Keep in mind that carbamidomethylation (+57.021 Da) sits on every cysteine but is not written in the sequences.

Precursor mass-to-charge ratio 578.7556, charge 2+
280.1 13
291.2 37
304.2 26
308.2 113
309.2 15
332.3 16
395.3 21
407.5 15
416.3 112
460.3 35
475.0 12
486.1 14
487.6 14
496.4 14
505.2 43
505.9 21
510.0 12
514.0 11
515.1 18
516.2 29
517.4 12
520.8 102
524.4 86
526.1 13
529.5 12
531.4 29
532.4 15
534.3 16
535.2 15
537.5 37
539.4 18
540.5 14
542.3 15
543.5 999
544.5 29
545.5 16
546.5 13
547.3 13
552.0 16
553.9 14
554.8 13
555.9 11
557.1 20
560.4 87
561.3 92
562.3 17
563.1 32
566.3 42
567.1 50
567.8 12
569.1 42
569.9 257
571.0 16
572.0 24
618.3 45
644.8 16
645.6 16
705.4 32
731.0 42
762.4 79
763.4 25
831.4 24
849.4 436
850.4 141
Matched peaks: 460.3 is y6, 531.4 is y7 +A, 618.3 is y8 +S, 705.4 is y9 +S, 762.4 is y10 +G, 849.4 is y11 +S, 505.2 is y12^2+ +C, 308.2 is b2 +FC, 395.3 is b3 +S, 831.4 is y11-H2O, 416.3 is y11-H2O^2+, 291.2 is b2-NH3, 569.9 is precursor-H2O^2+, 763.4 is y10 isotope, 850.4 is y11 isotope
Best candidate: FCSGSSAGAGGAK
Confidence: 99%
Alternatives: none
Elemental formula: C46H73N15O18S | Cleavages seen: 7 of 12 | Neutral mass: 1155.497 Da | Order taken from the database: G8-K13

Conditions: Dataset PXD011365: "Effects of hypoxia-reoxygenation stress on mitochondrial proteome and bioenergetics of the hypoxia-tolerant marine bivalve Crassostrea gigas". The biological source of the sample is Magallana gigas. Conditions of this sample: material: gill mitochondria; extract: phosphoprotein-enriched mitochondrial proteins. Digestion: trypsin. The fragment scans are low resolution (about ±0.5 m/z).